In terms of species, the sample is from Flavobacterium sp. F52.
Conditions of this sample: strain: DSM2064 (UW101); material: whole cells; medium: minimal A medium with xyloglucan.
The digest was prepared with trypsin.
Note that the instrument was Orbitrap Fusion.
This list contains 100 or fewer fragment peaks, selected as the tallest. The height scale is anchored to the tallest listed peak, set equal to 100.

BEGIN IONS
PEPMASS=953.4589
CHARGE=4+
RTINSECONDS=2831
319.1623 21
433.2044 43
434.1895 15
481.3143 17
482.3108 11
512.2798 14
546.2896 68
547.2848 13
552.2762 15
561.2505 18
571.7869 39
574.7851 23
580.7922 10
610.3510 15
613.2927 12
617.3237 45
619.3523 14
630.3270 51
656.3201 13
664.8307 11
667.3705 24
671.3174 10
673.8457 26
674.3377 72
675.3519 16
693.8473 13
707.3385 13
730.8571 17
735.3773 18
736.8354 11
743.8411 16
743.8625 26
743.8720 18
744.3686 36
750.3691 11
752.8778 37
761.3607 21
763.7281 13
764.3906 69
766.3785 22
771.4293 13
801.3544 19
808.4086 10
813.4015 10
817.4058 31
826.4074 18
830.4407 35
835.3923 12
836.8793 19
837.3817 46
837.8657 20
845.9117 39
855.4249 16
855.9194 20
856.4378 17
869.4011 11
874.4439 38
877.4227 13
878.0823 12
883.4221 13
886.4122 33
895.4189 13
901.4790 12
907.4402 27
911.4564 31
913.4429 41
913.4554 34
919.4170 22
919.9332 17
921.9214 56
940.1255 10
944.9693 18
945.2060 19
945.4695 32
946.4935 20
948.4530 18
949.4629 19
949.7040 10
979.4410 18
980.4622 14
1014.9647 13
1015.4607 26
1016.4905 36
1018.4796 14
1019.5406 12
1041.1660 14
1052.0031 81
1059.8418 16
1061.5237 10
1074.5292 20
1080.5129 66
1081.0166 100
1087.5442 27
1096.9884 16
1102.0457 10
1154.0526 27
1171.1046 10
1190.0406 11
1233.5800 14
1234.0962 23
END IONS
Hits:
1. ISSSDALSLAGTGVSGTFGPPAFVSETEAYFFALNDGK: highly likely, 90%
Mods: none | Formula: C172H256N40O58 | Precursor mass error: -6.5 ppm | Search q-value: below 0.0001
Fragment ions:
y3	319.1623
y4	433.2044
y5	546.2896
b6	561.2505
y6	617.3237
b7-H2O	656.3201
b7	674.3377
y13-H2O(2+)	743.8411
b8	761.3607
y7	764.3906
y15-NH3(2+)	837.3817
y15(2+)	845.9117
b9-H2O	856.4378
b9	874.4439
y8	911.4564
y19(2+)	1052.0031
y9	1074.5292
y20(2+)	1080.5129
y20(2+) isotope	1081.0166
y21(2+)	1154.0526